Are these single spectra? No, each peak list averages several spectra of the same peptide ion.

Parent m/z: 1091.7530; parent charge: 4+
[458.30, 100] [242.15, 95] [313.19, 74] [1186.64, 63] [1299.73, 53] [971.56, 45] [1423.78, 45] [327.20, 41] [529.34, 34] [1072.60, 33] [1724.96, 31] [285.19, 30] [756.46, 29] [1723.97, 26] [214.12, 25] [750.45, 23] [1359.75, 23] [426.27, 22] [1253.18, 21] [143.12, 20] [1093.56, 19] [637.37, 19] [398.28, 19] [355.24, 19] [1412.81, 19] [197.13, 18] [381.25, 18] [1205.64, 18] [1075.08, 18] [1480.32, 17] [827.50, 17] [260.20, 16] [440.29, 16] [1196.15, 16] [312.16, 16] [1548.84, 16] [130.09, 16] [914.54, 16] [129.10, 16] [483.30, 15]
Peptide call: FDGNTDHVPPGLN[+0.9840]AEELESYNDYDNANLYNDHVVASLIK (outside chance, 10%); FDGNTDHVPPGLNAEELESYNDYDNAN[+0.9840]LYNDHVVASLIK (outside chance, 10%); FDGN[+0.9840]TDHVPPGLNAEELESYNDYDNANLYNDHVVASLIK (outside chance, 10%); FDGNTDHVPPGLNAEELESYNDYDN[+0.9840]ANLYNDHVVASLIK (outside chance, 10%)
Same sequence; the site is what is uncertain.
Interpreted peaks (best match): {"y(1)-H2O": 129.10, "y(1)-NH3": 130.09, "y(2)": 260.20}

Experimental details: Source organism: Escherichia coli. Fragmentation was done with HCD.